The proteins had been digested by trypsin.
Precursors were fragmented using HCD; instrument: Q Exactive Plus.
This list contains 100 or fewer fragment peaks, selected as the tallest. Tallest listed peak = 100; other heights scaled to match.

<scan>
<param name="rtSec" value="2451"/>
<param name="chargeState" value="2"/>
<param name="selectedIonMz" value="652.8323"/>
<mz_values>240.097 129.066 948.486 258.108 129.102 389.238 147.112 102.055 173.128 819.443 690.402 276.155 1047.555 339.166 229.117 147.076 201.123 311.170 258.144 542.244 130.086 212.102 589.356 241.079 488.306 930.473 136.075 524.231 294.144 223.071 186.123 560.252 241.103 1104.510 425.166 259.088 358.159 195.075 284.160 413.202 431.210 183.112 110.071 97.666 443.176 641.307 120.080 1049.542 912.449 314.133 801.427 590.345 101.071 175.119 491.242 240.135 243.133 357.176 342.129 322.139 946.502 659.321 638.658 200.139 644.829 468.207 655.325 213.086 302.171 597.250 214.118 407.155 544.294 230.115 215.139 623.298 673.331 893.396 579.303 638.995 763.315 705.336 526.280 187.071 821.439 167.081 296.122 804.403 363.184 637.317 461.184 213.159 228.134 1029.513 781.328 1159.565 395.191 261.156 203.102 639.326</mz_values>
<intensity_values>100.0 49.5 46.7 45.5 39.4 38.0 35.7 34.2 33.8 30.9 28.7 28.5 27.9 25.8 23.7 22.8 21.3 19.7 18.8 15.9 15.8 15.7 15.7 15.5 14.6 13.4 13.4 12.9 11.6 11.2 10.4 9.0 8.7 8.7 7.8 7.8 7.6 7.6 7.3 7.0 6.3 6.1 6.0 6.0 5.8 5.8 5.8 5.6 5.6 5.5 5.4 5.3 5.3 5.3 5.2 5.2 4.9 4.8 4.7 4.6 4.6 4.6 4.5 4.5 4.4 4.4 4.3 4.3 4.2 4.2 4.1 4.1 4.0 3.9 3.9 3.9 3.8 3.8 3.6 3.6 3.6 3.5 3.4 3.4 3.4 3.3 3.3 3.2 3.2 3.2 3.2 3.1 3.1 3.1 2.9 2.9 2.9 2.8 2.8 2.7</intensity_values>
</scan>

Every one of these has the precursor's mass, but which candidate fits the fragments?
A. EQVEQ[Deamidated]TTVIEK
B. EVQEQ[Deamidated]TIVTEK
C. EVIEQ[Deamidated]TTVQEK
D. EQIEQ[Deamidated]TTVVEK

A, that is, EQVEQ[Deamidated]TTVIEK. Tally of matched b and y ions: 12 for A, 9 for B, 4 for C and 5 for D.

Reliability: very strong, 99%
Peak identities:
101.071 → immonium Q
102.055 → a1
129.102 → y1-H2O
130.086 → y1-NH3
147.112 → y1
173.128 → int TV-CO
183.112 → int TV-H2O
200.139 → int QV-CO
201.123 → int TV
203.102 → int TT
213.159 → int VI
215.139 → int IE-CO
228.134 → int QV
229.117 → int VE
230.115 → a2
240.097 → b2-H2O
241.079 → b2-NH3
243.133 → int IE
258.108 → b2
258.144 → y2-H2O
276.155 → y2
284.160 → int TTV-H2O
302.171 → int TTV
339.166 → b3-H2O
357.176 → b3
358.159 → int VEQ[Deamidated]
389.238 → y3
431.210 → int Q[Deamidated]TTV
461.184 → int EQ[Deamidated]TT
468.207 → b4-H2O
488.306 → y4
579.303 → y10-H2O++
589.356 → y5
597.250 → b5-H2O
690.402 → y6
801.427 → y7-H2O
819.443 → y7
930.473 → y8-H2O
948.486 → y8
1029.513 → b9
1047.555 → y9